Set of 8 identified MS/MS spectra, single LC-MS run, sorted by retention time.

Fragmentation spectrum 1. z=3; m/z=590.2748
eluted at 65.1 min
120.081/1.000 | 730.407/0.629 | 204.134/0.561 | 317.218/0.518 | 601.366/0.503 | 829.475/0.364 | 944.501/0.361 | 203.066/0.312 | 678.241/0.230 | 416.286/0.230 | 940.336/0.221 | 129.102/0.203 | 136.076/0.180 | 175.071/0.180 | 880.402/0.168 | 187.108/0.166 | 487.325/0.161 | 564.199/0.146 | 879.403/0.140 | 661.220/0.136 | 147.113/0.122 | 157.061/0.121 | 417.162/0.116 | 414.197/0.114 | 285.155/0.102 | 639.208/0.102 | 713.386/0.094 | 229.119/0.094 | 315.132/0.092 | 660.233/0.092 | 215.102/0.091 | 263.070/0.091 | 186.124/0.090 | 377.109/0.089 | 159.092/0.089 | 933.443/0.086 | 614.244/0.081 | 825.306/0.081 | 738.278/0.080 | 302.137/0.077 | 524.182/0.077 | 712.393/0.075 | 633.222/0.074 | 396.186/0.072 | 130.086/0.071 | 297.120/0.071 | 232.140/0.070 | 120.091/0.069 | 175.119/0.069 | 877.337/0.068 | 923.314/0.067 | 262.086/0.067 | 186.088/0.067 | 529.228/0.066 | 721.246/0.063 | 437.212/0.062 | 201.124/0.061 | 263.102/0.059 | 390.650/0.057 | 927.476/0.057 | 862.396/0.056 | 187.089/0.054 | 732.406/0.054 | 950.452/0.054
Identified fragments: 147.113 y1+; 204.134 y2+; 317.218 y3+; 416.286 y4+; 487.325 y5+; 601.366 y6+; 730.407 y7+; 829.475 y8+; 944.501 y9+; 203.066 b2+; 302.137 b3+; 417.162 b4+; 564.199 b5+; 678.241 b6+; 825.306 b7+; 940.336 b8+; 129.102 y1-H2O+; 130.086 y1-NH3+; 186.124 y2-H2O+; 187.108 y2-NH3+; 712.393 y7-H2O+; 713.386 y7-NH3+; 927.476 y9-NH3+; 614.244 b6-CH4SO+; 660.233 b6-H2O+; 661.220 b6-NH3+; 923.314 b8-NH3+; 175.071 a2+; 186.088 NA internal; 201.124 VE-CO internal; 215.102 DV internal; 229.119 VE internal; 262.086 M[+15.9949]N internal; 263.070 DM[+15.9949] internal; 263.102 FD internal; 285.155 NAV internal; 297.120 ENA-H2O internal; 315.132 ENA internal; 414.197 VENA internal; 524.182 DM[+15.9949]NF internal; 120.081 immonium F
Proposed peptides:
- SDVDM[+15.9949]NFDVENAVLGK, 0.99
Modified residues: oxidation on M5
Monoisotopic mass: 1767.7985 Da

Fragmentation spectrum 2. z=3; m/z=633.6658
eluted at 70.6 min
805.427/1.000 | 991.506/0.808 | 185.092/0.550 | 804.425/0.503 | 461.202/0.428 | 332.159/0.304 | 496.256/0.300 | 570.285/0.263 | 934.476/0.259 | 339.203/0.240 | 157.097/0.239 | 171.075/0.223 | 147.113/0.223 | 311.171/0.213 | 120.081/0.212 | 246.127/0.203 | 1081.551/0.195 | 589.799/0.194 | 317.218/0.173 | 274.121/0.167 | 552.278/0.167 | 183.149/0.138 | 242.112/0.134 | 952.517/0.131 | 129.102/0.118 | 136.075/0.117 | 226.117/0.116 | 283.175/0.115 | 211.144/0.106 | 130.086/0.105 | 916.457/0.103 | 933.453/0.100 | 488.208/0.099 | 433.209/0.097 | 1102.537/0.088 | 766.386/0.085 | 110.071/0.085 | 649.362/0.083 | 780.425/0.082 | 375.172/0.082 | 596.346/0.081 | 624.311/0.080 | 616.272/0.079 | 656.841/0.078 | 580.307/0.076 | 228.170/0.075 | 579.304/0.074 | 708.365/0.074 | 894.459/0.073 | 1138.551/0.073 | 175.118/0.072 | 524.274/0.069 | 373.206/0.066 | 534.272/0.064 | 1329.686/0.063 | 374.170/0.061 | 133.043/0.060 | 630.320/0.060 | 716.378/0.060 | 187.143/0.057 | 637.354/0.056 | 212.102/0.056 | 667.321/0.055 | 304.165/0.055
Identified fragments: 147.113 y1+; 524.274 y4+; 637.354 y5+; 766.386 y6+; 894.459 y7+; 991.506 y8+; 496.256 y8++; 1329.686 y11+; 570.285 b7+; 780.425 b9+; 129.102 y1-H2O+; 130.086 y1-NH3+; 1102.537 y9-NH3+; 656.841 y11-NH3++; 171.075 b2-H2O+; 242.112 b3-H2O+; 552.278 b7-H2O+; 212.102 PGG internal; 226.117 APG internal; 311.171 PGGV internal; 339.203 PLQ internal; 120.081 immonium F
Proposed peptides:
- TSAPGGVPLQPQELEFTK, 0.90
Modified residues: none
Monoisotopic mass: 1897.9785 Da

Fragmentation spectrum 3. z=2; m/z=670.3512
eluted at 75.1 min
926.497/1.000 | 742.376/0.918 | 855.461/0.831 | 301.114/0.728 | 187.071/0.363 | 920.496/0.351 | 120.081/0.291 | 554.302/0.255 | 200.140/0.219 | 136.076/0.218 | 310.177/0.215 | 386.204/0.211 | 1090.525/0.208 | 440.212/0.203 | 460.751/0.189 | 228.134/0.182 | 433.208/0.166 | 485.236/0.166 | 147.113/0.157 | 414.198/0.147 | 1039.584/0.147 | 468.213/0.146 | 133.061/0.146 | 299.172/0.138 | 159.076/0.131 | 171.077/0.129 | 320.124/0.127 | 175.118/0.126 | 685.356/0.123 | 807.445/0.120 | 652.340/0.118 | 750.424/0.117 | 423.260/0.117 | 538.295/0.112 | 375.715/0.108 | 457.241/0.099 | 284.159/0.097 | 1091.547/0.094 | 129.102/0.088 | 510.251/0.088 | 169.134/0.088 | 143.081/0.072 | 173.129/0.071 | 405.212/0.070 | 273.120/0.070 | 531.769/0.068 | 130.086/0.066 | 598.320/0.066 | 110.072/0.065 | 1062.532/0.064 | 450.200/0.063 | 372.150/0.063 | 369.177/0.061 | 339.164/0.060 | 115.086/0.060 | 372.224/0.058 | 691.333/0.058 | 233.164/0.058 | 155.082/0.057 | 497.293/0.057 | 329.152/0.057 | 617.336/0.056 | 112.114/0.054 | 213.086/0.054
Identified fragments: 147.113 y1+; 310.177 y2+; 423.260 y3+; 685.356 y5+; 742.376 y6+; 855.461 y7+; 926.497 y8+; 1039.584 y9+; 187.071 b2+; 301.114 b3+; 414.198 b4+; 485.236 b5+; 598.320 b6+; 129.102 y1-H2O+; 130.086 y1-NH3+; 468.213 b5-NH3+; 159.076 a2+; 273.120 a3+; 386.204 a4+; 457.241 a5+; 200.140 NL-CO internal; 228.134 NL internal; 299.172 NLA internal; 320.124 GFD internal; 433.208 IGFD internal; 120.081 immonium F; 136.076 immonium Y
Proposed peptides:
- GENLAIGFDIYK, 0.99
Modified residues: none
Monoisotopic mass: 1338.6820 Da

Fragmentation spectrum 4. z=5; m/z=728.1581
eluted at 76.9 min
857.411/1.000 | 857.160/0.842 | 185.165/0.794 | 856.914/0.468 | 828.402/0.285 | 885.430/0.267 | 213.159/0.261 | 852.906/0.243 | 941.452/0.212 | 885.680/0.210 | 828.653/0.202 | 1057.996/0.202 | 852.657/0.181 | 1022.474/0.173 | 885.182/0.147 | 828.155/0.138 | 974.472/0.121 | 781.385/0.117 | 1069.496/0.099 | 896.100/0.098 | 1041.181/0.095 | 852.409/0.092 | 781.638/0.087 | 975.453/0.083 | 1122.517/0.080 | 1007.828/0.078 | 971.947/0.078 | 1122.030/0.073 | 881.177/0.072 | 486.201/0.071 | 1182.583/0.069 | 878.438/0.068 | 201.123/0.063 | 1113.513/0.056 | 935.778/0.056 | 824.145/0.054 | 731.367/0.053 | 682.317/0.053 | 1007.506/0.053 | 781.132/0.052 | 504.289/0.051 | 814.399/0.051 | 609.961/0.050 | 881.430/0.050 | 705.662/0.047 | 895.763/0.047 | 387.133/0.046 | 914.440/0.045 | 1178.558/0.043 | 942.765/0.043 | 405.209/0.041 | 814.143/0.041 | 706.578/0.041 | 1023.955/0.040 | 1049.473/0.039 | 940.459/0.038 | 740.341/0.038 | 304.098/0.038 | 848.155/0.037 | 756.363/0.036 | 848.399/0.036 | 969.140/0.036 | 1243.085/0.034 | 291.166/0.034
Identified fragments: 291.166 y3+; 405.209 y4+; 878.438 y8+; 856.914 y15++; 914.440 y16++; 609.961 y16+++; 971.947 y17++; 1022.474 y18++; 1057.996 y19++; 705.662 y19+++; 1122.030 y20++; 1178.558 y21++; 1243.085 y22++; 895.763 y24+++; 941.452 y25+++; 974.472 y26+++; 1041.181 y28+++; 213.159 b2+; 975.453 y9-H2O+; 1049.473 y19-NH3++; 1113.513 y20-NH3++; 185.165 a2+; 304.098 DGM internal; 896.100 y24+++ isotope
Proposed peptides:
- VLDGMTVVHSIELQATDDHDRPLTDC[+57.0215]TIVNSGK, 0.99
Modified residues: carbamidomethylation on C26
Monoisotopic mass: 3635.7560 Da

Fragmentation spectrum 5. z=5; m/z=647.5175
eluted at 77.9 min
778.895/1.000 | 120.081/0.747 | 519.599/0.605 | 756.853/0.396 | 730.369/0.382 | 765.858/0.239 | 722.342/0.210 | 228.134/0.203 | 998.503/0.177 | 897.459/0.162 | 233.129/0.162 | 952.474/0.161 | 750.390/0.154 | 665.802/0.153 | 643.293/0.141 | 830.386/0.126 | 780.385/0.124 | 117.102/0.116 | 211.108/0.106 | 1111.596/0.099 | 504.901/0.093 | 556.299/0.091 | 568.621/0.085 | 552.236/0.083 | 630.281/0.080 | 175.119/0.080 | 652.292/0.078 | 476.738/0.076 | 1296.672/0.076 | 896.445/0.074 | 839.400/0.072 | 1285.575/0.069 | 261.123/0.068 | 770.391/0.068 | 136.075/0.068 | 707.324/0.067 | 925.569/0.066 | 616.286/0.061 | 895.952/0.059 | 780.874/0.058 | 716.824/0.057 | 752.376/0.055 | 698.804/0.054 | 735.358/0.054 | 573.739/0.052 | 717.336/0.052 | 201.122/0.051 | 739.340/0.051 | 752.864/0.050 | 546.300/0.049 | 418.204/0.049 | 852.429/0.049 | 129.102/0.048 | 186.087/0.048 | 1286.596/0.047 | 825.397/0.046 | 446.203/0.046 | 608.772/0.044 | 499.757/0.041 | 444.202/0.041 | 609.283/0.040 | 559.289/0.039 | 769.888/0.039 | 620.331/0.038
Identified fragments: 175.119 y1+; 418.204 y3+; 546.300 y4+; 750.390 y6+; 897.459 y7+; 998.503 y8+; 499.757 y8++; 1111.596 y9+; 556.299 y9++; 620.331 y10++; 1296.672 y11+; 730.369 y12++; 778.895 y13++; 519.599 y13+++; 852.429 y14++; 568.621 y14+++; 895.952 y15++; 228.134 b2+; 573.739 b11++; 630.281 b12++; 665.802 b13++; 444.202 b13+++; 722.342 b14++; 765.858 b15++; 839.400 b16++; 769.888 y13-H2O++; 770.391 y13-NH3++; 211.108 b2-NH3+; 756.853 b15-H2O++; 830.386 b16-H2O++; 186.087 QG internal; 201.122 LS internal; 233.129 PY-CO internal; 261.123 PY internal; 446.203 PYGQ internal; 559.289 PYGQL internal; 120.081 immonium F; 136.075 immonium Y
Proposed peptides:
- VQGGC[+57.0215]DSAHPHLALSFPYGQLTFGFKQDR, 0.99
Modified residues: carbamidomethylation on C5
Monoisotopic mass: 3232.5513 Da

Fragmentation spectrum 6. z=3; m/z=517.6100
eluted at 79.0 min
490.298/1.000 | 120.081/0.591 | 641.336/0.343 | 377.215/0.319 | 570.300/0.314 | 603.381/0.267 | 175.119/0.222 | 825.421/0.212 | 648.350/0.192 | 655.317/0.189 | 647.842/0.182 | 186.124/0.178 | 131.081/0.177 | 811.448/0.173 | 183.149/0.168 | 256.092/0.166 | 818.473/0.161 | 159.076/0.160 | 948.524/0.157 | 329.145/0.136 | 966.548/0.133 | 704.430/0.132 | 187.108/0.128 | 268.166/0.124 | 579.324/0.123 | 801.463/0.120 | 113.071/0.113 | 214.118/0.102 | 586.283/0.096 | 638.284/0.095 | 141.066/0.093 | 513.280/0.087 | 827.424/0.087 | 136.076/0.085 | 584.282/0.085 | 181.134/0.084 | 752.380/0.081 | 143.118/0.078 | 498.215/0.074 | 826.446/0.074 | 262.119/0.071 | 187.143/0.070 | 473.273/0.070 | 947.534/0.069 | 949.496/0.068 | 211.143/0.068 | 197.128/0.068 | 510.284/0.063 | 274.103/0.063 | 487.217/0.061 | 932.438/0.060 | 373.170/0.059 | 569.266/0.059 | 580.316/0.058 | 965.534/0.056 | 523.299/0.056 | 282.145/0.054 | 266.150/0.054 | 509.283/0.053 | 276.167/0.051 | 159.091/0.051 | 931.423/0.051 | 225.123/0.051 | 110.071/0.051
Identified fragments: 175.119 y1+; 276.167 y2+; 377.215 y3+; 490.298 y4+; 603.381 y5+; 704.430 y6+; 818.473 y7+; 965.534 y8+; 159.076 b2+; 274.103 b3+; 373.170 b4+; 487.217 b5+; 586.283 b6+; 473.273 y4-NH3+; 947.534 y8-H2O+; 948.524 y8-NH3+; 141.066 b2-H2O+; 256.092 b3-H2O+; 931.423 b9-NH3+; 131.081 a2+; 186.124 VN-CO internal; 214.118 VN internal; 262.119 FN internal; 329.145 DVN internal; 120.081 immonium F
Proposed peptides:
- GTDVNVFNTILTTR, 0.99
Modified residues: none
Monoisotopic mass: 1549.8100 Da

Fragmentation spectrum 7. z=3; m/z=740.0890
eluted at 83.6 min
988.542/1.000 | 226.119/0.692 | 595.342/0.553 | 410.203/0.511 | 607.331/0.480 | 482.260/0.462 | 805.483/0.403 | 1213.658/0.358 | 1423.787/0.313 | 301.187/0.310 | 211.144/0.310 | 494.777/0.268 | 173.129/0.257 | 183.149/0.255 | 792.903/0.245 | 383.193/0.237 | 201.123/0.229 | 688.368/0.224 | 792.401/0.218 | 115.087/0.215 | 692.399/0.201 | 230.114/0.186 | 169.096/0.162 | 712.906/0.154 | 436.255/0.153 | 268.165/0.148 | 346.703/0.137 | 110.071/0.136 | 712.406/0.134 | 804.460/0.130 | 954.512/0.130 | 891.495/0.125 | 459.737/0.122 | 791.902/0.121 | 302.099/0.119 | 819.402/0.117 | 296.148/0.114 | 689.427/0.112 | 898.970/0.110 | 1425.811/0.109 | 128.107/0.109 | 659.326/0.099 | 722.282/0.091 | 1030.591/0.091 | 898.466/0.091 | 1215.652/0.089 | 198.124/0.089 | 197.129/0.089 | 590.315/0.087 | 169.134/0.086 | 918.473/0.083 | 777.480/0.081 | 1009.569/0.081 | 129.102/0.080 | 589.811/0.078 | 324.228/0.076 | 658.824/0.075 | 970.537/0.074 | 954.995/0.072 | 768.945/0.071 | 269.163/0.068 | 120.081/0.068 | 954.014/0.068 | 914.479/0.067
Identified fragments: 301.187 y3+; 689.427 y6+; 804.460 y7+; 891.495 y8+; 988.542 y9+; 494.777 y9++; 1213.658 y11+; 607.331 y11++; 1423.787 y13+; 712.406 y13++; 768.945 y14++; 1009.569 y19++; 201.123 b2+; 129.102 y1-H2O+; 970.537 y9-H2O+; 173.129 a2+; 268.165 PAV internal; 324.228 IPL internal; 383.193 PAVD internal; 410.203 PQPS internal; 436.255 PLPQ internal; 482.260 PAVDV internal; 595.342 PAVDVI internal; 688.368 PSDFLK internal; 120.081 immonium F; 712.906 y13++ isotope
Proposed peptides:
- VTPAVDVIPLPQPSDFLKPGK, 0.90
Modified residues: none
Monoisotopic mass: 2217.2409 Da

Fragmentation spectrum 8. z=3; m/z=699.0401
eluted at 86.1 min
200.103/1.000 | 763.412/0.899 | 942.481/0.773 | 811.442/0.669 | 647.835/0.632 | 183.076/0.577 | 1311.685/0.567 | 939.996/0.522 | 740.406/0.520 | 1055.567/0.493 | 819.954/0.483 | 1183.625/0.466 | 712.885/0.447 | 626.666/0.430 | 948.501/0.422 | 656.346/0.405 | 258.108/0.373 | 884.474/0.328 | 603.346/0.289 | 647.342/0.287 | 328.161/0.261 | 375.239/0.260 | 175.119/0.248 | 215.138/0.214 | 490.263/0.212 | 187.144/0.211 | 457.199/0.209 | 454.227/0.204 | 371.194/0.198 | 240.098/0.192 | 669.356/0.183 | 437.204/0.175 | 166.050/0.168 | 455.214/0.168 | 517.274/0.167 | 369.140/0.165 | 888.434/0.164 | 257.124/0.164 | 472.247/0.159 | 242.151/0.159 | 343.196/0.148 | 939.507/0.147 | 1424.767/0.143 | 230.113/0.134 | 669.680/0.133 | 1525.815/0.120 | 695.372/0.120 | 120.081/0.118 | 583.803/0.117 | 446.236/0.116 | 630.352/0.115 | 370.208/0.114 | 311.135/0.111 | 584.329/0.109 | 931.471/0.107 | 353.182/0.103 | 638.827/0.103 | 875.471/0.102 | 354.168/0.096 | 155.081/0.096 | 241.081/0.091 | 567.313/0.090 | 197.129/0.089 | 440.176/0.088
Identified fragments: 175.119 y1+; 375.239 y3+; 490.263 y4+; 603.346 y5+; 740.406 y6+; 811.442 y7+; 942.481 y8+; 1055.567 y9+; 1183.625 y10+; 1311.685 y11+; 656.346 y11++; 1424.767 y12+; 712.885 y12++; 1525.815 y13+; 763.412 y13++; 819.954 y14++; 884.474 y15++; 948.501 y16++; 200.103 b2+; 328.161 b3+; 457.199 b4+; 472.247 y4-H2O+; 583.803 y10-NH3++; 647.342 y11-H2O++; 647.835 y11-NH3++; 875.471 y15-H2O++; 939.507 y16-H2O++; 939.996 y16-NH3++; 183.076 b2-NH3+; 311.135 b3-NH3+; 440.176 b4-NH3+; 187.144 IT-CO internal; 197.129 IT-H2O internal; 215.138 IT internal; 230.113 QE-CO internal; 240.098 QE-H2O internal; 242.151 IQ internal; 257.124 QQ internal; 258.108 QE internal; 343.196 TIQ internal; 353.182 QEI-H2O internal; 370.208 IQQ internal; 371.194 QEI internal
Proposed peptides:
- AQQEITIQQLMAHLDSIR, 0.99
Modified residues: none
Monoisotopic mass: 2094.0892 Da

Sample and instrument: Organism(s): Rattus norvegicus. Decellularized scaffolds trypsin-digested; peptides separated on EASY-nLC 1000 nano-UHPLC, NSI ionization, analysed label-free (4D) on Orbitrap Exploris 480. Experimental condition: material: decellularized polycaprolactone fiber reinforced biotube. Proteins were cut into peptides with trypsin. Peptide fragmentation: HCD.